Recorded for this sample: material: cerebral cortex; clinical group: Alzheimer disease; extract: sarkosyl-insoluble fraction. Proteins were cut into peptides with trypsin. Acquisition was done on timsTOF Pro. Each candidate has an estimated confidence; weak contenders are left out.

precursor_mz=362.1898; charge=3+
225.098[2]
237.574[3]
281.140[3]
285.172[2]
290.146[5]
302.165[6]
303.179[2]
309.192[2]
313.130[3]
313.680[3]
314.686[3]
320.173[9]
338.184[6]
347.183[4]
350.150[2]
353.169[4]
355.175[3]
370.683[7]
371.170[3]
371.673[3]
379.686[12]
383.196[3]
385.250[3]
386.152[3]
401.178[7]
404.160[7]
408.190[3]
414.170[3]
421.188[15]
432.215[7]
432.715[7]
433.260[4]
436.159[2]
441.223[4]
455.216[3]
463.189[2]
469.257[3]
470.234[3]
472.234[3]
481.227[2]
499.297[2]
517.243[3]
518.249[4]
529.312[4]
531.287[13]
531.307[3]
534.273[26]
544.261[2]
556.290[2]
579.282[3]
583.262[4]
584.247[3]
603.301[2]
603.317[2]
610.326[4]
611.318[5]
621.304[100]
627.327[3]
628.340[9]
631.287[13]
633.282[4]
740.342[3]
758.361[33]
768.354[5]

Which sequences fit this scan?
{"VNLHSLMDR": "99%"}

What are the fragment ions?
621.30 y(5); 758.36 y(6); 534.27 y(4); 421.19 y(3); 379.69 y(6)^2; 320.17 internal-LHS-H2O; 404.16 y(3)-NH3; 370.68 y(6)-H2O^2; 338.18 internal-LHS; 290.15 y(2); 371.17 y(6)-NH3^2; 517.24 y(4)-NH3; 309.19 b(3)-H2O; 225.10 internal-HS

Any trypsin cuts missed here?
None.

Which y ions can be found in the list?
y2, y3, y4, y5 and y6.

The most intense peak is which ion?
m/z 621.304 is labelled y(5), which refers to the last 5 residues (SLMDR), charge 1+.

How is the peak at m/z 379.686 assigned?
At m/z 379.686: y(6)^2, corresponding to the last 6 residues (HSLMDR), charge 2+.